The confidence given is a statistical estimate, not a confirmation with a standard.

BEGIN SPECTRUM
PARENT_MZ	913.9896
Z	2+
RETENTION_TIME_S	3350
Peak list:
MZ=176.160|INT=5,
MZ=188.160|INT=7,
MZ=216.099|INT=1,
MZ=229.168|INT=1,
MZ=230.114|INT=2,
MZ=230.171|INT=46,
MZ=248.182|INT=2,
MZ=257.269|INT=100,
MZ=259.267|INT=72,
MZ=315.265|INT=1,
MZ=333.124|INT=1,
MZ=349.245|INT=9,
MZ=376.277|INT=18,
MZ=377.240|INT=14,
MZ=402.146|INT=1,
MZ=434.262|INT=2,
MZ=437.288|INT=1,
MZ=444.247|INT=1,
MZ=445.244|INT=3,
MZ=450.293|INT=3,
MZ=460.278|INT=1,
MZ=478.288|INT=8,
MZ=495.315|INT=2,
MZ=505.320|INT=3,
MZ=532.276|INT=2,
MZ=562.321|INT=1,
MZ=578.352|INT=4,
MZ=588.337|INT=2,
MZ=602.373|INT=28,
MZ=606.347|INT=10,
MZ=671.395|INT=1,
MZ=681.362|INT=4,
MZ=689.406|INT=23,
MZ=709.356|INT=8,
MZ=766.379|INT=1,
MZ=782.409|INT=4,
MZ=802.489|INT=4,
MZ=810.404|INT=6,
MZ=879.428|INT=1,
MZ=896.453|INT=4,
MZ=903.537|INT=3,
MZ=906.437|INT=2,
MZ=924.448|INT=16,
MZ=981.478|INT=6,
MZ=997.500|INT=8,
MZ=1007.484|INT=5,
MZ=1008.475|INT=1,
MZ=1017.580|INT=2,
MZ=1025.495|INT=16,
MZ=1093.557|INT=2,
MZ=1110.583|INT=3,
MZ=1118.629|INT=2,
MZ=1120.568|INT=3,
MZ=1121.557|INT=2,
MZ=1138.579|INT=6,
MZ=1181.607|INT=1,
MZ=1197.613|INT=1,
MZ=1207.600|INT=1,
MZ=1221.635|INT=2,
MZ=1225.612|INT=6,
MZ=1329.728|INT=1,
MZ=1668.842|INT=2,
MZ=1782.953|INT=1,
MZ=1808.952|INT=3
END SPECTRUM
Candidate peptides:
  [+229.1629]-FTQCTNTISPEK[+229.1629] (prob. 0.99)
Precursor mass error: -0.2 ppm; Intensity explained: 56%; Protein match: Spore coat protein E (cotE, P14016); Stretches of unproven order: none
Peak annotations: internal TN at 216.10, internal TQ at 230.11, intact tag at 230.17, internal TQC at 333.12, a1+ at 349.25, y1+ at 376.28, b1+ at 377.24, a2+ at 450.29, b2-H2O+ at 460.28, b2+ at 478.29, y2+ at 505.32, a3+ at 578.35, b3-H2O+ at 588.34, y3+ at 602.37, b3+ at 606.35, y4-H2O+ at 671.40, a4+ at 681.36, y4+ at 689.41, b4+ at 709.36, a5+ at 782.41, y5+ at 802.49, b5+ at 810.40, a6+ at 896.45, y6+ at 903.54, b6-H2O+ at 906.44, b6+ at 924.45, a7+ at 997.50, b7-H2O+ at 1007.48, b7-NH3+ at 1008.48, y7+ at 1017.58, b7+ at 1025.50, a8+ at 1110.58, y8+ at 1118.63, b8-H2O+ at 1120.57, b8-NH3+ at 1121.56, b8+ at 1138.58, a9+ at 1197.61, b9-H2O+ at 1207.60, y9+ at 1221.64, b9+ at 1225.61

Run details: Taxon: Bacillus subtilis PY79. Recorded for this sample: strain: PY79; material: mature spores; extract: high pH reversed-phase peptide fraction; fraction: 4. The proteins underwent trypsin digestion. Recorded on Orbitrap Fusion.